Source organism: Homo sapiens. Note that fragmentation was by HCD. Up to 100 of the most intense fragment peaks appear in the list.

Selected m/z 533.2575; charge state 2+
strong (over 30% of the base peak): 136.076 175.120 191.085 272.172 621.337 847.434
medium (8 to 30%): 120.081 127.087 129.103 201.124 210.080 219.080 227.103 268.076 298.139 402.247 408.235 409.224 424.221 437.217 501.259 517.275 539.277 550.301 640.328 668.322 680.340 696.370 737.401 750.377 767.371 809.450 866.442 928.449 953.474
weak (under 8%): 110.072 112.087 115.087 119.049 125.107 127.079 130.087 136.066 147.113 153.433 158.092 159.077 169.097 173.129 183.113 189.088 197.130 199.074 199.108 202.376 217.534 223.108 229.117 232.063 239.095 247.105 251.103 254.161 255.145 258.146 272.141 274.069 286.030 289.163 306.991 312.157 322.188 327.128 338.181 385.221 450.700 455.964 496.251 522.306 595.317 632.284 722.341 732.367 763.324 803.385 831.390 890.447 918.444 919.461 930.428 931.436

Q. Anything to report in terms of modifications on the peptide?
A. Yes, it bears oxidation on M1.

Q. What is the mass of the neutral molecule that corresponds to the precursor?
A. It is 1064.500 Da, since (m/z − 1.00728) × 2 gives that value.

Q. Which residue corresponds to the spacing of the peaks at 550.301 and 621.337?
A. Delta = 71.036; match: alanine (A) (residue mass 71.037).

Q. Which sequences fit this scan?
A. M(ox)APEALFDR, 99%

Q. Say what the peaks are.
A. [(175.120, "y1"), (437.217, "y3"), (550.301, "y4"), (621.337, "y5"), (750.377, "y6"), (847.434, "y7"), (424.221, "y7++"), (219.080, "b2"), (158.092, "y1-NH3"), (732.367, "y6-H2O"), (191.085, "a2"), (501.259, "precursor-CH4SO++"), (298.139, "int. APE"), (112.087, "imm(R-NH3)"), (120.081, "imm(F)")]

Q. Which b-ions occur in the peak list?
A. b2.

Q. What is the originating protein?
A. Fibroblast growth factor receptor 3 (FGFR3, P22607), residues 661 to 669; it is shared, with other genes numbering 3.

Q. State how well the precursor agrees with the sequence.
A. The theoretical m/z is 533.2553, which gives an error of +4.1 ppm.